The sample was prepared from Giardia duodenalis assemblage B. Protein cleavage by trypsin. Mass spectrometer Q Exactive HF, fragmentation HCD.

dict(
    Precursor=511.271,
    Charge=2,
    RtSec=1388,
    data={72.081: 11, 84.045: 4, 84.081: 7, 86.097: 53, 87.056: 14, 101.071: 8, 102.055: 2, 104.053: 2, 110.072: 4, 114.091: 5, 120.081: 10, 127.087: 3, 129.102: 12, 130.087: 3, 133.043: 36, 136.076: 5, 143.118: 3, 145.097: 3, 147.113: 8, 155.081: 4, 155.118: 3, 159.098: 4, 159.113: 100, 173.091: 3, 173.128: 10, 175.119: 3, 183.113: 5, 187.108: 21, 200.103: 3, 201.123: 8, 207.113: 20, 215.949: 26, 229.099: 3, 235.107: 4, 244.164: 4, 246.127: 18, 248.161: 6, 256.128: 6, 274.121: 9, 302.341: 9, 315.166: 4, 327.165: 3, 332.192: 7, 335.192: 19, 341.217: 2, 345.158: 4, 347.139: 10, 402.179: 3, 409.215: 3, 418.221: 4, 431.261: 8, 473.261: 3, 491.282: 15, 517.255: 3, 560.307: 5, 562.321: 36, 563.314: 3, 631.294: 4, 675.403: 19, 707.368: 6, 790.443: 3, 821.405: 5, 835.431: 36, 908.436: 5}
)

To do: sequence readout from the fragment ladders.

For the precursor at m/z 511.271 in charge state 2+, the neutral mass is 1020.527 Da.

y series read C-terminus first; origin at water plus a proton (19.018):
y1 147.113: +128.095 = K
y2 248.161: +101.048 = T
y3 335.192: +87.031 = S
y 491.282: +156.090 = perhaps R, or G + V (order unknown)
y 562.321: +71.039 = A
y 675.403: +113.082 = L/I
y 835.431: +160.028 = C(+57.02)
How far from the last y ion to MH+? 186.10 = perhaps S + V (order unknown)

b fragments, read from the N-terminus, starting with one proton (1.007):
b2 187.108: +186.101 = perhaps S + V (order unknown)
b3 347.139: +160.031 = C(+57.02)

Partial sequence: <gap 186.101>C(cam)LA<gap 156.090>STK. L is written for L/I.

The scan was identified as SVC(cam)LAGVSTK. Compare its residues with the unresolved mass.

- SV: calculated 186.100, observed 186.101
- GV: calculated 156.090, observed 156.090
The peptide's calculated mass is 1020.527 Da.

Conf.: high
What each peak is: y(1)+ (147.113), y(2)+ (248.161), y(3)+ (335.192), y(5)+ (491.282), y(6)+ (562.321), y(7)+ (675.403), y(8)+ (835.431), y(8)++ (418.221), b(2)+ (187.108), b(3)+ (347.139), y(1)-H2O+ (129.102), y(1)-NH3+ (130.087), y(8)-H2O++ (409.215), a(2)+ (159.113), int. C(cam)L-CO (246.127), int. C(cam)L (274.121), int. LAGV (341.217), int. C(cam)LA (345.158), int. C(cam)LAG (402.179), V immonium (72.081), K-NH3 immonium (84.081), L/I immonium (86.097), C(cam) immonium (133.043)
Further peaks fit a co-eluting peptide: LSNFEVNAK, charge 2, m/z 511.27; its peaks: b(2)+ (201.123), b(3)+ (315.166), y(3)+ (332.192), y(4)+ (431.261), y(5)+ (560.307), y(6)+ (707.368)